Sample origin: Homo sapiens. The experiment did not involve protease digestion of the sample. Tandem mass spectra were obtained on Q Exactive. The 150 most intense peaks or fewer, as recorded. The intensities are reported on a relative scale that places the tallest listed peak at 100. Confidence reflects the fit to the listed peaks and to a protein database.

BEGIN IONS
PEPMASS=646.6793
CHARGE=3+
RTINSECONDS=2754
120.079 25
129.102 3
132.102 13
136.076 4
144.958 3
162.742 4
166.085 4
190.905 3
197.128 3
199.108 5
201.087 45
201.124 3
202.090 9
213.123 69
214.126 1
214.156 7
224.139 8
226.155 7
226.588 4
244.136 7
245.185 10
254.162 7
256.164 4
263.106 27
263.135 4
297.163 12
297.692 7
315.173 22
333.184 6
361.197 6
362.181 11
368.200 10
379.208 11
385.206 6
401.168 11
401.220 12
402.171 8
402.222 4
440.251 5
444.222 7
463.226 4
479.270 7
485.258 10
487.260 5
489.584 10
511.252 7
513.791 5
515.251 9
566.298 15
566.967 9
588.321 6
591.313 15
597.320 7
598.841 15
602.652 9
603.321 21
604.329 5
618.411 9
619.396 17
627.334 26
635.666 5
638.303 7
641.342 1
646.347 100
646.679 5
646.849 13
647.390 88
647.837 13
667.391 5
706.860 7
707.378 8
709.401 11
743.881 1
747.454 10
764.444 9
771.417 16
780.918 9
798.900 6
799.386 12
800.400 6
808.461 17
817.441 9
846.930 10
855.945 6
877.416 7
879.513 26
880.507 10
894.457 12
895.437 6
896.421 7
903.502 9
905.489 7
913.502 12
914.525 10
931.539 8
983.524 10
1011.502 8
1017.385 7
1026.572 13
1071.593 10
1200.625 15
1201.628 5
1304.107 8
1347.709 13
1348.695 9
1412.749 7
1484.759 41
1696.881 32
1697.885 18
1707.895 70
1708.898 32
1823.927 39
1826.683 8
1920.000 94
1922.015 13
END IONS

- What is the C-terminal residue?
  Proline, i.e. P.

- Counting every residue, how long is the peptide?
  17 residues in total.

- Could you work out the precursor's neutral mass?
  It comes to 1937.016 Da, via (m/z − 1.00728) × 3.

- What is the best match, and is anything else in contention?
  QLHFEGSLFAVDRPKPP (prob. 99%)

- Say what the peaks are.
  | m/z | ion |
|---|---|
| 213.123 | y2 |
| 297.692 | y5^2 |
| 709.401 | y6 |
| 808.461 | y7 |
| 879.513 | y8 |
| 440.251 | y8^2 |
| 1026.572 | y9 |
| 513.791 | y9^2 |
| 1412.749 | y13 |
| 1696.881 | y15 |
| 566.298 | y15^3 |
| 905.489 | y16^2 |
| 379.208 | b3 |
| 799.386 | b7 |
| 771.417 | y14-H2O^2 |
| 224.139 | b2-H2O |
| 361.197 | b3-H2O |
| 362.181 | b3-NH3 |
| 638.303 | b5-NH3 |
| 894.457 | b8-H2O |
| 895.437 | b8-NH3 |
| 1707.895 | b15-H2O |
| 214.156 | a2 |
| 646.679 | prec^3 |
| 120.079 | imm F |
| 214.126 | y2 iso1 |
| 1697.885 | y15 iso1 |
| 1708.898 | b15-H2O iso1 |